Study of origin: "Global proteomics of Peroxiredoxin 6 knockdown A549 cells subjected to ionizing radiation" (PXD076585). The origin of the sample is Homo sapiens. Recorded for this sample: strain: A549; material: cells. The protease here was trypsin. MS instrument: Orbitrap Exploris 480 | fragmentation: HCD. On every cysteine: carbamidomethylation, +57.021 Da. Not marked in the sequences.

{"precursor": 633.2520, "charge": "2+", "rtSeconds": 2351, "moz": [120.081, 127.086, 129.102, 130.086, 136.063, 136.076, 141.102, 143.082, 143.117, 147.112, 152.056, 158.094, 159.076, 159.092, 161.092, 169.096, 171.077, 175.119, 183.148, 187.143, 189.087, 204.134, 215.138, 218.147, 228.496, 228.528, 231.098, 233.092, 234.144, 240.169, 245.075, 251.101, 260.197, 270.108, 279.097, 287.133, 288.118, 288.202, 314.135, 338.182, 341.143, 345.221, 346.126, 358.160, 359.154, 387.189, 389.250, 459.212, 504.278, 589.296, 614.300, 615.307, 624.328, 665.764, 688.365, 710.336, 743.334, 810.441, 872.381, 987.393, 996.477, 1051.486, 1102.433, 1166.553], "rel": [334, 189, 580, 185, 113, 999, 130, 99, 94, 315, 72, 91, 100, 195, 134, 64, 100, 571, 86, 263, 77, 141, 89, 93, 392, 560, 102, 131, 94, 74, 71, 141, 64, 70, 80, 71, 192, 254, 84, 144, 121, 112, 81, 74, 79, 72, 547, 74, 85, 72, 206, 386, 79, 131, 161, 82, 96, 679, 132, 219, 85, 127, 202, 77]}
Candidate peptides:
* YDDEEFEYR	99%
Chemical formula: C56H72N12O22; Calculated mass: 1264.4884 Da; Matched intensity: 24%; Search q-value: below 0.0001; Taxon: Homo sapiens
Explained peaks: 120.081: imm. F | 136.076: imm. Y | 158.094: y1-NH3+ | 175.119: y1+ | 251.101: a2+ | 279.097: b2+ | 338.182: y2+ | 743.334: y5+ | 872.381: y6+ | 1102.433: y8+